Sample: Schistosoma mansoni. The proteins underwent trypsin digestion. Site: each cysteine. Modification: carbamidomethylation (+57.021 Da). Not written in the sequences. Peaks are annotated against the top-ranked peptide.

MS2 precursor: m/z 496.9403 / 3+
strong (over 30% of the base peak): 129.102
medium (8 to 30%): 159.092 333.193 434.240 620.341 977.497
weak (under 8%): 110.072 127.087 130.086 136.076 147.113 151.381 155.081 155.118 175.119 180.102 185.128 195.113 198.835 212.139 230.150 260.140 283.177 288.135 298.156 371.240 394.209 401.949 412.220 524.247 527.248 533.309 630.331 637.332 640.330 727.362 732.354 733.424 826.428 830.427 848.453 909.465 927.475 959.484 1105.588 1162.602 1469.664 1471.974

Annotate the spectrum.
y1: 147.113
y2: 333.193
y3: 434.240
y4: 533.309
y5: 620.341
y6: 733.424
y7: 848.453
y8: 977.497
y9: 1105.588
y10: 1162.602
y11^2: 630.331
b2: 230.150
y1-18: 129.102
y1-17: 130.086
y8-18: 959.484
b2-18: 212.139
internal-KPG: 283.177
internal-PGKE: 412.220
internal-PGKED: 527.248
internal-PGKEDI: 640.330
imm. W: 159.092

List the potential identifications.
TKPGKEDISVTWK
Match confidence: 99%

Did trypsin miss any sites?
1, after K5.